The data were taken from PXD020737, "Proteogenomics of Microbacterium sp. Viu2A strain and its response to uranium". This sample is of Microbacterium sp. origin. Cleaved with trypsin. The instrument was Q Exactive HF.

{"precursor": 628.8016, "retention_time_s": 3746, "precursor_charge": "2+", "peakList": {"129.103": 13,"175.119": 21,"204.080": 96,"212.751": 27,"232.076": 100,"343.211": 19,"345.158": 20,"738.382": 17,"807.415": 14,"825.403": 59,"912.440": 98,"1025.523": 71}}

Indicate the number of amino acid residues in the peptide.
Peptide length = 11 residues.

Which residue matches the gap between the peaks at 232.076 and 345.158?
The step is 113.082; leucine or isoleucine (L/I) has residue mass 113.084 and matches it.

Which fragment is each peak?
175.119 is y(1) +R, 738.382 is y(6), 825.403 is y(7) +S, 912.440 is y(8) +S, 1025.523 is y(9) +L, 232.076 is b(2) +C[Carbamidomethyl]A, 345.158 is b(3) +L, 204.080 is a(2)

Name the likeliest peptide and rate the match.
C[Carbamidomethyl]ALSSVTSFER
Assignment confidence: 99%

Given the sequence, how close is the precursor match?
Calculated m/z 628.8006 implies an error of +1.6 ppm.